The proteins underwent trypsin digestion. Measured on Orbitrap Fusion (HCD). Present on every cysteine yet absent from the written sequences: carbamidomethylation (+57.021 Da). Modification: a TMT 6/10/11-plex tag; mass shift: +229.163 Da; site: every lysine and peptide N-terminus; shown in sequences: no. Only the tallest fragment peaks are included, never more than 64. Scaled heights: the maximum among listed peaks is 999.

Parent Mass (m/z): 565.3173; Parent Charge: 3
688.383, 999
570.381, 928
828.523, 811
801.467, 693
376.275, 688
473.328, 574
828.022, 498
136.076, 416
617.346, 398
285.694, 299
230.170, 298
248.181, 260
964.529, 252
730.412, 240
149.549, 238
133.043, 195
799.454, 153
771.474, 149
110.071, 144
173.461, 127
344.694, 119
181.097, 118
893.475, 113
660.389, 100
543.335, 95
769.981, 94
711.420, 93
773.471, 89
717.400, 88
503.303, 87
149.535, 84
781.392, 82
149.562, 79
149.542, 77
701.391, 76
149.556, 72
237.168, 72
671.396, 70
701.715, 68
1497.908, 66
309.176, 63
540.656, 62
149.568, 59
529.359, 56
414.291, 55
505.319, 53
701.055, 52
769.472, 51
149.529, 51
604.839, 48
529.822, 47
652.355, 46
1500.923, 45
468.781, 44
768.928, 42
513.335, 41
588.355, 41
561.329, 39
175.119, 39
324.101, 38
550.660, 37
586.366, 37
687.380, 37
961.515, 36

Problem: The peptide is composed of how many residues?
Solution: 11 residues.

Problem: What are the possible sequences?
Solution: TTANAIYCPPK - 99%

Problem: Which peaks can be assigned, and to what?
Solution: 133.043 Imm-C(cam); 136.076 Imm-Y; 230.170 whole tag; 237.168 y2 2+; 285.694 y3 2+; 324.101 YC internal; 376.275 y1; 473.328 y2; 503.303 b3; 570.381 y3; 617.346 b4; 660.389 a5; 688.383 b5; 730.412 y4; 773.471 a6; 801.467 b6; 893.475 y5; 964.529 b7